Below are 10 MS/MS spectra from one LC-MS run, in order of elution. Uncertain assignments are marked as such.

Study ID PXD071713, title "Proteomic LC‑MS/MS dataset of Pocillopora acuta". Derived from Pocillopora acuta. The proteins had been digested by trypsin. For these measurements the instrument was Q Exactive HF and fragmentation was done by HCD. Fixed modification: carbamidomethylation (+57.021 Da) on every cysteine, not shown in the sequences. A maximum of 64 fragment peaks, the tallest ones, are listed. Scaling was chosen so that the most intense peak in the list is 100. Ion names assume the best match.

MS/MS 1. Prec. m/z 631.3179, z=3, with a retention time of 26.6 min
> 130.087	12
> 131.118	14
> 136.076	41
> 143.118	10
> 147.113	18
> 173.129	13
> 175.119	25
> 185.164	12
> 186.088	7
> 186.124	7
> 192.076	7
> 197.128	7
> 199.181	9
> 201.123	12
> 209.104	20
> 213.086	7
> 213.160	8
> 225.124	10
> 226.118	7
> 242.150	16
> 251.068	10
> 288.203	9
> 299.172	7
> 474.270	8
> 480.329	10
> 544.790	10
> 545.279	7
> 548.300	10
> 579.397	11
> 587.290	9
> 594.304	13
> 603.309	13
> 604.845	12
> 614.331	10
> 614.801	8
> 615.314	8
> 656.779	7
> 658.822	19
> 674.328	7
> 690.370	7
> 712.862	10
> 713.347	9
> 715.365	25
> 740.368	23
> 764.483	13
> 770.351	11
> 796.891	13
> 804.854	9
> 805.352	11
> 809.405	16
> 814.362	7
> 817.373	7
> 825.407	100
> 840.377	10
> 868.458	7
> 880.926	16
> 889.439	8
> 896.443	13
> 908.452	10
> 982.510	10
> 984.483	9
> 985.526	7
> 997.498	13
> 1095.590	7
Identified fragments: 175.119 (y1 +R); 674.328 (y5); 594.304 (y10^2); 658.822 (y11^2 +E); 715.365 (y12^2 +L); 796.891 (y13^2 +Y); 825.407 (y14^2 +G); 889.439 (y15^2 +Q); 242.150 (b2 +LQ); 299.172 (b3 +G); 880.926 (y15-17^2); 225.124 (b2-17); 136.076 (Imm-Y)
Plausible peptides:
- LQGYLEVNGSRPEICR at M+1 (0.99)
PTMs: only the fixed ones | Matched intensity: 37% | Protein match: Eukaryotic translation initiation factor 3 subunit C (PMEA_00004009, A0AAU9WE55)

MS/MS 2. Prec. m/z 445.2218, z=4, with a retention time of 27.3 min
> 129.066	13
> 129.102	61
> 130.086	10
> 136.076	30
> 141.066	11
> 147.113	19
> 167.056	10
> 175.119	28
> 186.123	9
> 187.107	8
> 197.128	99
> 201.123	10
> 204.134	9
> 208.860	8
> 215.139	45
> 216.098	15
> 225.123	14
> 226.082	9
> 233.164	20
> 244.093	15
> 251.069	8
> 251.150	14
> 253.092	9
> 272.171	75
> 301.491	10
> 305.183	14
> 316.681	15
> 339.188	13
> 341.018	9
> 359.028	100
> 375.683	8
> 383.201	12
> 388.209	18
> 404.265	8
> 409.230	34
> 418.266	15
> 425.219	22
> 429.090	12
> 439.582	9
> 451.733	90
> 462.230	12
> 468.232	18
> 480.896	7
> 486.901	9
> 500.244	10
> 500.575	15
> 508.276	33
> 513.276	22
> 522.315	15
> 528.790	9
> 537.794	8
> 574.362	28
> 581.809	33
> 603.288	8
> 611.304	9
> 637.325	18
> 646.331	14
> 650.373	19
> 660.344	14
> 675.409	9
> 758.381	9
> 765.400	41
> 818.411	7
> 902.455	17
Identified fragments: 175.119 (y1 +R); 272.171 (y2 +P); 409.230 (y3 +H); 522.315 (y4 +L); 650.373 (y5 +Q); 765.400 (y6 +D); 383.201 (y6^2); 902.455 (y7 +H); 451.733 (y7^2); 301.491 (y7^3); 508.276 (y8^2 +L); 339.188 (y8^3); 581.809 (y9^2 +F); 388.209 (y9^3); 646.331 (y10^2 +E); 637.325 (y10-18^2); 225.123 (b2-18); 215.139 (a2); 216.098 (NE-28 internal); 226.082 (NE-18 internal); 244.093 (NE internal); 251.150 (LH internal); 253.092 (HD internal)
Plausible peptides:
- ELNEEFLHDQLHPR at M+1 (0.95)
PTMs: none | Matched intensity: 45%

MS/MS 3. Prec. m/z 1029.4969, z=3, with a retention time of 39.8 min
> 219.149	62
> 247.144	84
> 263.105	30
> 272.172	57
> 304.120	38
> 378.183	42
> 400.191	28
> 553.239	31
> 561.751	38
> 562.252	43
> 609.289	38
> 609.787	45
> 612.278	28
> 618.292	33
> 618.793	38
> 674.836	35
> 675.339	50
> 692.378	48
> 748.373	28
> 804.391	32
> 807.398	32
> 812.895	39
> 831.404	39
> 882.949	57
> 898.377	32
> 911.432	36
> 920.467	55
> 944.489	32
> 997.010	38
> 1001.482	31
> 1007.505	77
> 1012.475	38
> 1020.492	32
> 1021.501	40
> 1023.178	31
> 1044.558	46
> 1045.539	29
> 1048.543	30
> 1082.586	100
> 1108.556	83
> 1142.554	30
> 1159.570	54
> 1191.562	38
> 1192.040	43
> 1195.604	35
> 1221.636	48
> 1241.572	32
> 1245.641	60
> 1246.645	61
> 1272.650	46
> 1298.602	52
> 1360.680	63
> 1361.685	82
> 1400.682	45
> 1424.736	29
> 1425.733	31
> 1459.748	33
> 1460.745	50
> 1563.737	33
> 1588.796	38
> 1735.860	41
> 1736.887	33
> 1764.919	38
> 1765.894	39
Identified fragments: 272.172 (y2 +PR); 692.378 (y6); 807.398 (y7 +D); 920.467 (y8 +I); 1048.543 (y9 +Q); 1195.604 (y10 +F); 1424.736 (y12 +TK); 1765.894 (y15 +PQ(+0.98)D); 1012.475 (y17^2 +EE); 1192.040 (y20^2 +EDD); 1241.572 (y21^2 +V); 1298.602 (y22^2 +N); 247.144 (b2 +FV); 378.183 (b3 +M); 675.339 (y6-17); 219.149 (a2); 1425.733 (y12 iso1)
Plausible peptides:
- FVMINVEDDEEPQ(+0.98)DTKFQIDGSYIPR (0.40)
- FVMINVEDDEEPQDTKFQIDGSYIPR at M+1 (0.40)
- FVMIN(+0.98)VEDDEEPQDTKFQIDGSYIPR (0.05)

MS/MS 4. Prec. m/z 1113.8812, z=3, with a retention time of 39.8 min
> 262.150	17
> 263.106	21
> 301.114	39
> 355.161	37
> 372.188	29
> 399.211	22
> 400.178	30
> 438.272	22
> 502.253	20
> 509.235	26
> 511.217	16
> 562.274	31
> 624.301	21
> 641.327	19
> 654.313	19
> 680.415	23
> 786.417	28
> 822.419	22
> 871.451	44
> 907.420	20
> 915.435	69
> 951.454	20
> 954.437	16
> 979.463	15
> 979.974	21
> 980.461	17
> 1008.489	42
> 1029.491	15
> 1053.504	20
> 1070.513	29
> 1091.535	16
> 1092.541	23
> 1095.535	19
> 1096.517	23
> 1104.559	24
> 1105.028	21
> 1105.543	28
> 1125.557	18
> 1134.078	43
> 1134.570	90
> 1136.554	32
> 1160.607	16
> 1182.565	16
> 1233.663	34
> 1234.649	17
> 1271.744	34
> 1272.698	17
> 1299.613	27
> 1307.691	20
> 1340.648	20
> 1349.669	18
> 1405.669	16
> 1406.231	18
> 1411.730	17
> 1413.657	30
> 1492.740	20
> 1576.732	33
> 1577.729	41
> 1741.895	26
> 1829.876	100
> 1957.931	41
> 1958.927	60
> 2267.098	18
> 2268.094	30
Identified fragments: 262.150 (y2 +SR); 399.211 (y3 +H); 562.274 (y4 +Y); 822.419 (y6 +FI); 951.454 (y7 +E); 1008.489 (y8 +G); 1136.554 (y9 +Q); 1299.613 (y10 +Y); 1413.657 (y11 +N); 1576.732 (y12 +Y); 1829.876 (y15 +PGV); 915.435 (y15^2); 1957.931 (y17 +GA); 979.463 (y17^2); 2267.098 (y20 +PLV); 1134.078 (y20^2); 301.114 (b3 +ADN); 400.178 (b4 +V); 641.327 (b6 +QL); 1070.513 (b10); 1125.557 (y20-17^2); 511.217 (b5-17); 624.301 (b6-17); 1053.504 (b10-17); 372.188 (a4); 438.272 (PLVGA internal); 1577.729 (y12 iso1); 1958.927 (y17 iso1); 2268.094 (y20 iso1)
Plausible peptides:
- ADNVQLSENVPLVGAPGVYNYQGEFIYHSR at M+3 (0.98)
PTMs: none | Matched intensity: 53% | Protein match: Integrin alpha-2 domain-containing protein (PMEA_00012819, A0AAU9WV62)

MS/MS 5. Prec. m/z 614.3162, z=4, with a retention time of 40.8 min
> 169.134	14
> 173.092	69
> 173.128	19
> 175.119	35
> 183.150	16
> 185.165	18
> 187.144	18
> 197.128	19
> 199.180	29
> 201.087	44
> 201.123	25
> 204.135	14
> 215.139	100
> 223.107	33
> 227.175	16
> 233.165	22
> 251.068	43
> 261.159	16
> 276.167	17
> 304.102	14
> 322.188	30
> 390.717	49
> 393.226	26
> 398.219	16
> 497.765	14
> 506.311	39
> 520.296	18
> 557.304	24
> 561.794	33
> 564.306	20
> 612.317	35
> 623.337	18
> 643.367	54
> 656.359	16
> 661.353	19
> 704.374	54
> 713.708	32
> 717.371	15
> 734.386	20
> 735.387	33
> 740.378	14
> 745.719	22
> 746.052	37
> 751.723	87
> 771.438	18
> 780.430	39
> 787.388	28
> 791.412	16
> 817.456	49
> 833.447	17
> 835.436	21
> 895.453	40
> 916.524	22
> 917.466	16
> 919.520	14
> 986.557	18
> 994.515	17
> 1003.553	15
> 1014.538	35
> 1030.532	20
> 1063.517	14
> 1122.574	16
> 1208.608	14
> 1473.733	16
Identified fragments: 175.119 (y1 +R); 322.188 (y2 +F); 393.226 (y3 +A); 506.311 (y4 +I); 643.367 (y5 +H); 780.430 (y6 +H); 390.717 (y6^2); 895.453 (y7 +D); 994.515 (y8 +V); 497.765 (y8^2); 1122.574 (y10 +GA); 561.794 (y10^2); 612.317 (y11^2 +T); 623.337 (y16^3); 656.359 (y17^3 +V); 713.708 (y19^3 +GD); 751.723 (y20^3 +N); 201.087 (b2 +AE); 173.092 (a2)
Plausible peptides:
- AENGDVFRDLLTGAVDHHIAFR at M+1 (0.90)
- AEN(+0.98)GDVFRDLLTGAVDHHIAFR (0.10)
PTMs: none | Matched intensity: 40%

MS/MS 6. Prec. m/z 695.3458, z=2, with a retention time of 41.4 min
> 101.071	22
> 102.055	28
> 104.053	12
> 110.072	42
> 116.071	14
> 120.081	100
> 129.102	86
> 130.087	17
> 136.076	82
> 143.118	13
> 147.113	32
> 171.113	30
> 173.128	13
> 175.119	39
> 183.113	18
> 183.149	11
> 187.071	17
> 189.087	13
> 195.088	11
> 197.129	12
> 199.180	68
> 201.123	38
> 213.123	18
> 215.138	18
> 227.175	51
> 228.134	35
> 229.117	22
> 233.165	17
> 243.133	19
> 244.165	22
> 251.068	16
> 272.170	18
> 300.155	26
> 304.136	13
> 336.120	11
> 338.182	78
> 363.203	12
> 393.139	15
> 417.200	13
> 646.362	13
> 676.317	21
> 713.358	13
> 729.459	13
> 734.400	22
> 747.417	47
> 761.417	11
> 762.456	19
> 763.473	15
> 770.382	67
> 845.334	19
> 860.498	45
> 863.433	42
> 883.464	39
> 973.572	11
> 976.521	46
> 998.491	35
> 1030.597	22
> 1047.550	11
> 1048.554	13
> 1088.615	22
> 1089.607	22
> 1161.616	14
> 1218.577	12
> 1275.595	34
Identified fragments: 175.119 (y1 +R); 338.182 (y2 +Y); 713.358 (y5 +FLD); 770.382 (y6 +G); 883.464 (y7 +L); 998.491 (y8 +D); 1218.577 (y10 +GY); 1275.595 (y11 +G); 171.113 (b2 +IG); 228.134 (b3 +G); 143.118 (a2); 336.120 (GYD internal); 393.139 (GGYD internal); 120.081 (Imm-F); 136.076 (Imm-Y)
Plausible peptides:
- IGGYDLGFLDYR at M+1 (0.99)
PTMs: none | Matched intensity: 34% | Protein match: Uncharacterized protein (PMEA_00018362, A0AAU9X6Q8)

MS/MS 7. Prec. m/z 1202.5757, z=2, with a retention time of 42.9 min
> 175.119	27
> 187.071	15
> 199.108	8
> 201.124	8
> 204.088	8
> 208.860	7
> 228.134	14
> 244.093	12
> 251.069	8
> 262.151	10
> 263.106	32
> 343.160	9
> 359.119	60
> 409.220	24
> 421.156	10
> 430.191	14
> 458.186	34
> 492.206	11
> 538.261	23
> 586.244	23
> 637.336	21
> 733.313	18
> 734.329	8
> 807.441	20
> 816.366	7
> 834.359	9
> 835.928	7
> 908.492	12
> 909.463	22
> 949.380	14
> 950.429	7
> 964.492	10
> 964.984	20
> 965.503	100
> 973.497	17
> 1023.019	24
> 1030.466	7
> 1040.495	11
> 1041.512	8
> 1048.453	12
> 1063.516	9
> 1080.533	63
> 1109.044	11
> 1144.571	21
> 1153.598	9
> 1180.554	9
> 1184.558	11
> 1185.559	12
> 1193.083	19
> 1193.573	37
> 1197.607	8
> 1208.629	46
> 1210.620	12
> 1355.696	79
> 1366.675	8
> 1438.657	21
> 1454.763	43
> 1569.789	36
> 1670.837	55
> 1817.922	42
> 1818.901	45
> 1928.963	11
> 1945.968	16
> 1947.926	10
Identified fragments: 175.119 (y1 +R); 262.151 (y2 +S); 409.220 (y3 +F); 538.261 (y4 +E); 637.336 (y5 +V); 807.441 (y7 +GI); 908.492 (y8 +T); 965.503 (y9 +G); 1080.533 (y10 +D); 1208.629 (y11 +K); 1355.696 (y12 +F); 1454.763 (y13 +V); 1569.789 (y14 +D); 1670.837 (y15 +T); 835.928 (y15^2); 1817.922 (y16 +F); 909.463 (y16^2); 1945.968 (y17 +Q); 973.497 (y17^2); 1023.019 (y18^2 +V); 1109.044 (y20^2 +GD); 1144.571 (y21^2 +A); 187.071 (b2 +DA); 244.093 (b3 +G); 359.119 (b4 +D); 458.186 (b5 +V); 586.244 (b6 +Q); 733.313 (b7 +F); 834.359 (b8 +T); 949.380 (b9 +D); 1048.453 (b10 +V); 1438.657 (b13 +FKD); 1063.516 (y10-17); 1928.963 (y17-17); 964.492 (y17-18^2); 964.984 (y17-17^2); 430.191 (a5); 1193.083 (prec-18^2); 1193.573 (prec-17^2); 228.134 (VQ internal); 343.160 (DVQ internal); 492.206 (QFTD internal)
Plausible peptides:
- DAGDVQFTDVFKDGTGIVEFSR at M+1 (0.99)
PTMs: none | Matched intensity: 81%

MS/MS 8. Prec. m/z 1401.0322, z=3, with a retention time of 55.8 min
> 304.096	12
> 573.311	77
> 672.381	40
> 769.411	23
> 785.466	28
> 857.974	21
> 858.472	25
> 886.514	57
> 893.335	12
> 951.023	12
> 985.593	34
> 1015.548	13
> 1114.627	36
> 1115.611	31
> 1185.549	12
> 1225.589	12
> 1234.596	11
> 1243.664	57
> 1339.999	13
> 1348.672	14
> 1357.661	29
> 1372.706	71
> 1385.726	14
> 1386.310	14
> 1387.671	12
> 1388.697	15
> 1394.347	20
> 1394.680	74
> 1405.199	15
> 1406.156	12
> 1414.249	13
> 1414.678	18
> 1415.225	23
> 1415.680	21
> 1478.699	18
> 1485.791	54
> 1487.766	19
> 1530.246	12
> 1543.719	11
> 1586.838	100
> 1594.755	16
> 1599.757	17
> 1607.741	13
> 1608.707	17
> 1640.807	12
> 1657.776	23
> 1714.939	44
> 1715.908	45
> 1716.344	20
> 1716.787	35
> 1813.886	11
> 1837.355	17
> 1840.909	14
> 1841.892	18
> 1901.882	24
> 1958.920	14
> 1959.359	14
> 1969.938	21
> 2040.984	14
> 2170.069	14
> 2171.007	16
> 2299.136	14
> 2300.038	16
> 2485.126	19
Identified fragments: 573.311 (y5); 672.381 (y6 +V); 785.466 (y7 +L); 886.514 (y8 +T); 985.593 (y9 +V); 1114.627 (y10 +E); 1243.664 (y11 +E); 1372.706 (y12 +E); 1485.791 (y13 +L); 1586.838 (y14 +T); 1714.939 (y15 +K); 857.974 (y15^2); 951.023 (y17^2 +SV); 1015.548 (y18^2 +E); 1415.225 (y25^2); 1530.246 (y27^2 +TE); 1594.755 (y28^2 +E); 1837.355 (y32^2); 1901.882 (y33^2 +E); 769.411 (b7); 1640.807 (b14); 1840.909 (b16 +AE); 1969.938 (b17 +E); 2040.984 (b18 +A); 2485.126 (b22); 1357.661 (b24^2 +KT); 1478.699 (b26^2 +LE); 1607.741 (b28^2 +EE); 1813.886 (b32^2); 1348.672 (b24-18^2); 1405.199 (b25-18^2); 1394.347 (prec-18^3); 1394.680 (prec-17^3); 858.472 (y15^2 iso1)
Plausible peptides:
- IAVLENELEETENRAEEAEESVKTLEEEVTLVGNNLR at M+2 (0.95)
PTMs: none | Matched intensity: 67% | Protein match: Tropomyosin (pdam_00000811, A0A3M6TVE0)

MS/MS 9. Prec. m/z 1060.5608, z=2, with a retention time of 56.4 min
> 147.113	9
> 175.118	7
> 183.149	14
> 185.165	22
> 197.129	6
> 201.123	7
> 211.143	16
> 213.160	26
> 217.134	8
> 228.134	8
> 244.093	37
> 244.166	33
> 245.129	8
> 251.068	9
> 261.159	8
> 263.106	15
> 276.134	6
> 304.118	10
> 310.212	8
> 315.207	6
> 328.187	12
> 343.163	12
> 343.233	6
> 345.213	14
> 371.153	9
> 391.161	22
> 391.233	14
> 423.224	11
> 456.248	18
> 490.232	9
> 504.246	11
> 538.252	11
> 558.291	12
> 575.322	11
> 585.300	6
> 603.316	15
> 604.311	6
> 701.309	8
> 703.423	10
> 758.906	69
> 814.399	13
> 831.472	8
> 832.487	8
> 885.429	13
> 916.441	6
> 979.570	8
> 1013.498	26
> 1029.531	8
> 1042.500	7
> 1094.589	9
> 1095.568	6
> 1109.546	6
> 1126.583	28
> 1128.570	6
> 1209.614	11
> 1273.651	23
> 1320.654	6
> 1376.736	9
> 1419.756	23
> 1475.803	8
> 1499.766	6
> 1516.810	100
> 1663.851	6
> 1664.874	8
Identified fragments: 147.113 (y1 +K); 244.166 (y2 +P); 391.233 (y3 +F); 703.423 (y6 +AQI); 979.570 (y8 +YI); 1094.589 (y9 +D); 1209.614 (y10 +D); 1419.756 (y12 +PI); 1516.810 (y13 +P); 758.906 (y13^2); 1663.851 (y14 +F); 213.160 (b2 +LV); 328.187 (b3 +D); 456.248 (b4 +Q); 603.316 (b5 +F); 1499.766 (y13-17); 585.300 (b5-18); 185.165 (a2); 575.322 (a5); 183.149 (PI-28 internal); 211.143 (PI internal); 217.134 (FP-28 internal); 244.093 (DQ internal); 245.129 (FP internal); 261.159 (IF internal); 276.134 (QF internal); 343.163 (VDQ internal); 391.161 (DQF internal); 423.224 (PPID internal); 490.232 (VDQF internal); 538.252 (PPIDD internal)
Plausible peptides:
- LVDQFPPIDDYIAQIFPK at M+1 (0.99)
PTMs: none | Matched intensity: 63% | Protein match: Telomeric repeat-binding factor 2-interacting protein 1 (pdam_00001654, A0A3M6UPL8)

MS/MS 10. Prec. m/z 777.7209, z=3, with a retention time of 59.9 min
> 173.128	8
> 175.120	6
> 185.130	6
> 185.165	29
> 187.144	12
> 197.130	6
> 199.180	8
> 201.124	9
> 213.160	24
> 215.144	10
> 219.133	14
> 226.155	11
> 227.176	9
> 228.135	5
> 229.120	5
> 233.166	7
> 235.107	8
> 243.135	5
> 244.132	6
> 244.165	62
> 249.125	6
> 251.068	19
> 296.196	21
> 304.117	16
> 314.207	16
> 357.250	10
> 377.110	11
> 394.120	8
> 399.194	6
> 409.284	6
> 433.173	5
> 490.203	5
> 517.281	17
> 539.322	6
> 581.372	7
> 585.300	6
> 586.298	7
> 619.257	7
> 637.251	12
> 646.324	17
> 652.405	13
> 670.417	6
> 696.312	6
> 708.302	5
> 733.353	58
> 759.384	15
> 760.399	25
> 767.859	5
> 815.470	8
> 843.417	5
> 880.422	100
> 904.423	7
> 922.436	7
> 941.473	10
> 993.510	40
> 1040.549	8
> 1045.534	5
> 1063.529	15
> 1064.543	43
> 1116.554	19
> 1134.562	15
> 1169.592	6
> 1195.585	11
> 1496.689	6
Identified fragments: 244.165 (y2 +PK); 357.250 (y3 +L); 517.281 (y4 +C); 646.324 (y5 +E); 733.353 (y6 +S); 880.422 (y7 +F); 993.510 (y8 +I); 1064.543 (y9 +A); 1195.585 (y10 +M); 1496.689 (y13 +DDA); 213.160 (b2 +VL); 314.207 (b3 +T); 670.417 (b7); 1063.529 (b10 +YDD); 1134.562 (b11 +A); 226.155 (y2-18); 296.196 (b3-18); 409.284 (b4-18); 581.372 (b6-18); 652.405 (b7-18); 815.470 (b8-18); 1116.554 (b11-18); 185.165 (a2); 185.130 (AI internal); 235.107 (AY internal); 377.110 (SEC internal)
Plausible peptides:
- VLTITAAYDDAMAIFSECLPK at M+2 (0.99)
PTMs: only the fixed ones | Matched intensity: 64% | Protein match: K Homology domain-containing protein (pdam_00000794, A0A3M6TVQ0)